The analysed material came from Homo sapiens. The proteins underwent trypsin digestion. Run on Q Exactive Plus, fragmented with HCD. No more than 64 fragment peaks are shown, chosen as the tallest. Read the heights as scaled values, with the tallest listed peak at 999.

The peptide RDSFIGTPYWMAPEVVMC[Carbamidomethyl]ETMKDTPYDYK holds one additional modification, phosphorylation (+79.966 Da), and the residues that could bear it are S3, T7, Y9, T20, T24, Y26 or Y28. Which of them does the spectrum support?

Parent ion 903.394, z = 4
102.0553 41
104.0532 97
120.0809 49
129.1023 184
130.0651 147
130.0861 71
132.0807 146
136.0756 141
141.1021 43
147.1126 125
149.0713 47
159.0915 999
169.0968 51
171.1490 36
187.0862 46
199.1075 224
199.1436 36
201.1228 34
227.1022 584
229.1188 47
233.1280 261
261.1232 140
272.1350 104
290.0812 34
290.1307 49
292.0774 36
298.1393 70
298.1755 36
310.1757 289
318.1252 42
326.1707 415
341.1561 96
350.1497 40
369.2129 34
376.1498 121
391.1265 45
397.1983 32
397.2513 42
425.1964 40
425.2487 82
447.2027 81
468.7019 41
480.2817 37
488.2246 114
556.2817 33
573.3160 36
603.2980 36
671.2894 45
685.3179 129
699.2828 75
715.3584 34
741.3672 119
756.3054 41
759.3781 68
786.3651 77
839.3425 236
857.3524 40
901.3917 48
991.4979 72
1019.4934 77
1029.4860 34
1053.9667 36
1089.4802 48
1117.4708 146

The peptide is RDS[Phospho]FIGTPYWMAPEVVMC[Carbamidomethyl]ETMKDTPYDYK; the site is S3. The observation of b5++ at 350.1497, b5 at 699.2828 and b6 at 756.3054 is consistent with S3 and inconsistent with T7. The site that agrees with b5++ at 350.1497, b5 at 699.2828 and b6 at 756.3054 is S3 and not Y9. The evidence from b5 at 699.2828, b6 at 756.3054 and b9 at 1117.4708 fits S3 and not T20.

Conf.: confident, 99%
Annotated peaks:
immonium E 102.0553
immonium M 104.0532
immonium F 120.0809
y1-H2O 129.1023
y1-NH3 130.0861
immonium Y 136.0756
internal AP-CO 141.1021
y1 147.1126
immonium W 159.0915
internal AP 169.0968
internal VV-CO 171.1490
internal TP 199.1075
internal VV 199.1436
internal EV-CO 201.1228
internal PE 227.1022
internal EV 229.1188
internal PY-CO 233.1280
internal PY 261.1232
b2 272.1350
internal C[Carbamidomethyl]E 290.0812
internal WM-CO 290.1307
internal MC[Carbamidomethyl] 292.0774
internal APE 298.1393
y2 310.1757
internal WM 318.1252
internal PEV 326.1707
b3-H3PO4 341.1561
b5++ 350.1497
internal IGTP 369.2129
internal PYD 376.1498
internal C[Carbamidomethyl]ET 391.1265
internal PYW 447.2027
b8-H2O++ 468.7019
b4-H3PO4 488.2246
internal PEVVM 556.2817
a5 671.2894
y5 685.3179
b5 699.2828
b6 756.3054
b7-H3PO4 759.3781
y6 786.3651
b7-H2O 839.3425
b7 857.3524
y7 901.3917
b9-H3PO4 1019.4934
y8 1029.4860
a9 1089.4802
b9 1117.4708